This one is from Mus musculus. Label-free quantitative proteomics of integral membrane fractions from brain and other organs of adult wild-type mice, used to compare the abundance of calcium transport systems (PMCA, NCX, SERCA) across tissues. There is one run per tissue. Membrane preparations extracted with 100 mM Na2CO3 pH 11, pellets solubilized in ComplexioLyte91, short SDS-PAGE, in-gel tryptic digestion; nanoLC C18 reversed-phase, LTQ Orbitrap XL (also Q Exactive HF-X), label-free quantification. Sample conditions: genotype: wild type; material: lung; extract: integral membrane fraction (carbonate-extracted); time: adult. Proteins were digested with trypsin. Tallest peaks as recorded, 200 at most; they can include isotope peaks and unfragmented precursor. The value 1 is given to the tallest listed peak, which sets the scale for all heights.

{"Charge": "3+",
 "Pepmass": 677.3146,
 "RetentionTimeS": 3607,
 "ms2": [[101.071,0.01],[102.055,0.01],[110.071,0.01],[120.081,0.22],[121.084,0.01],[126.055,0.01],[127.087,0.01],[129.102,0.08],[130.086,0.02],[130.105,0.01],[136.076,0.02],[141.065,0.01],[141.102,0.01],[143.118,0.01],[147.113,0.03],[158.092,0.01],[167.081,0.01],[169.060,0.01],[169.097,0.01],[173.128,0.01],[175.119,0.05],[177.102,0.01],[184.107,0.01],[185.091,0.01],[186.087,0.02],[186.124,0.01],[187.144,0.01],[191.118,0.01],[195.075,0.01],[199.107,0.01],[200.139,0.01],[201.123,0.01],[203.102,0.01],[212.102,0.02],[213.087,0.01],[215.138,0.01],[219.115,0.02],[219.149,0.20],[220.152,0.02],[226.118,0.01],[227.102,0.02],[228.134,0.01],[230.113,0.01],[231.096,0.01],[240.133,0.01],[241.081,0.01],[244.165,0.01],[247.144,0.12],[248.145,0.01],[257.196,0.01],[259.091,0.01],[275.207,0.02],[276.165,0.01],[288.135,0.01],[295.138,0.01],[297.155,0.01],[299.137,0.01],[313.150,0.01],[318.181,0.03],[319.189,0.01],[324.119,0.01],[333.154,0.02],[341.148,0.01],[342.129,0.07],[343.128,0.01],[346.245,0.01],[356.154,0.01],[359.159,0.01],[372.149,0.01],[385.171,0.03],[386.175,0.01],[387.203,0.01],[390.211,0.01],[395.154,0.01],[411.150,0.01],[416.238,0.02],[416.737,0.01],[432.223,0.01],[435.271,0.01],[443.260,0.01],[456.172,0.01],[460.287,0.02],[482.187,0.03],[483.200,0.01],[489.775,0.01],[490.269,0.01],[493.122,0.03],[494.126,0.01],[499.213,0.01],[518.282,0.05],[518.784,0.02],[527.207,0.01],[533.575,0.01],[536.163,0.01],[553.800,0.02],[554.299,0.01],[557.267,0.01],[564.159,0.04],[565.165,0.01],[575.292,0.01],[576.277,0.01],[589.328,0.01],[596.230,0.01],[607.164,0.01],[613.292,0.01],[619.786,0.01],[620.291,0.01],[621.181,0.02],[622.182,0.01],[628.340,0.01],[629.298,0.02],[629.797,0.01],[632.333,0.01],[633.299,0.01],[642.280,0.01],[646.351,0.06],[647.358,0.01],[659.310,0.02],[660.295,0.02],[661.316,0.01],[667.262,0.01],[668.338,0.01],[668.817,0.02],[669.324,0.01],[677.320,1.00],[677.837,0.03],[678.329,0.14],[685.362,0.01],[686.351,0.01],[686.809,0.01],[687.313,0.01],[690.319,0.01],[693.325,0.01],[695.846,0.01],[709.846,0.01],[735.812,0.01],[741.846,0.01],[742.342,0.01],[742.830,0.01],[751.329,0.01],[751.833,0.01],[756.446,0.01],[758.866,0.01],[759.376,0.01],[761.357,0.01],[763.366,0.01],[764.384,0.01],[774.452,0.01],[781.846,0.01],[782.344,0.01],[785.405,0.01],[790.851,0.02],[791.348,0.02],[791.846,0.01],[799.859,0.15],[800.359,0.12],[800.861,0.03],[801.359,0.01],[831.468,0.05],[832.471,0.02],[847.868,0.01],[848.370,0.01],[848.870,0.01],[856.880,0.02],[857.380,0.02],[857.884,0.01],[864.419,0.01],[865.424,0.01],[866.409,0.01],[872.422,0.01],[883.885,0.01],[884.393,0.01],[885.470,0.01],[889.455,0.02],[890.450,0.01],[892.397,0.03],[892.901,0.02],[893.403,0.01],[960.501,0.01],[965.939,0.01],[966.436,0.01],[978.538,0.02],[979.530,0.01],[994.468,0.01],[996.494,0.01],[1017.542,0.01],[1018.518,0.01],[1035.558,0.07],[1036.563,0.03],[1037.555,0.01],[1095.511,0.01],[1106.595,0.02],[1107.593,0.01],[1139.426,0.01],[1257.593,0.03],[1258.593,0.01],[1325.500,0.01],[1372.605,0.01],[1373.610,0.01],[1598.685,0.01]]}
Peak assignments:
y1: 147.113
y2: 275.207
y3: 346.245
y4: 460.287
y5: 589.328
y6: 646.351
y7: 774.452
y8: 831.468
y8++: 416.238
y9: 978.538
y9++: 489.775
y10: 1035.558
y10++: 518.282
y11: 1106.595
y11++: 553.800
y12: 1257.593
y12++: 629.298
y13: 1372.605
y13++: 686.809
y14++: 751.329
y15++: 799.859
y16++: 856.880
y17++: 892.397
y18++: 965.939
b2: 247.144
b3: 318.181
b4: 432.223
y1-H2O: 129.102
y1-NH3: 130.086
y2-H2O: 257.196
y4-NH3: 443.260
y6-H2O: 628.340
y10-H2O: 1017.542
y12-H2O++: 620.291
y15-H2O++: 790.851
y15-NH3++: 791.348
y16-H2O++: 847.868
y16-NH3++: 848.370
y17-NH3++: 883.885
a2: 219.149
internal-AN-CO: 158.092
internal-NP-CO: 184.107
internal-AN: 186.087
internal-GK: 186.124
internal-FA-CO: 191.118
internal-PE-CO: 199.107
internal-AK: 200.139
internal-NP: 212.102
internal-FA: 219.115
internal-PE: 227.102
internal-PED-H2O: 324.119
internal-FAN: 333.154
internal-NPE: 341.148
internal-PED: 342.129
internal-GENA: 372.149
internal-GFGK: 390.211
internal-NPED: 456.172
internal-PEDC[+47.9847]: 493.122
internal-PEDC[+47.9847]A: 564.159
internal-PEDC[+47.9847]AG: 621.181
immonium E: 102.055
immonium F: 120.081
immonium F isotope: 121.084
y1-H2O isotope: 130.105
a2 isotope: 220.152
b2 isotope: 248.145
y8++ isotope: 416.737
internal-PEDC[+47.9847] isotope: 494.126
y10++ isotope: 518.784
y11++ isotope: 554.299
internal-PEDC[+47.9847]A isotope: 565.165
internal-PEDC[+47.9847]AG isotope: 622.182
y12++ isotope: 629.797
y6 isotope: 647.358
y13++ isotope: 687.313
y14++ isotope: 751.833
y15-NH3++ isotope: 791.846
y15++ isotope: 800.359
y15++ 2nd isotope: 800.861
y15++ 3rd isotope: 801.359
y8 isotope: 832.471
y16-NH3++ isotope: 848.870
y16++ isotope: 857.380
y16++ 2nd isotope: 857.884
y17-NH3++ isotope: 884.393
y17++ isotope: 892.901
y17++ 2nd isotope: 893.403
y18++ isotope: 966.436
y10 isotope: 1036.563
y11 isotope: 1107.593
y12 isotope: 1258.593
y13 isotope: 1373.610
Ranked matches:
1) VFANPEDC[+47.9847]AGFGKGENAKK 90%
Bond coverage: 18 of 18
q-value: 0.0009
Source protein: Microsomal glutathione S-transferase 1 (Mgst1, Q91VS7)
Location: 43-61
Protein's organism: Mus musculus
Measured neutral mass: 2028.922 Da
Order not shown by the fragments: none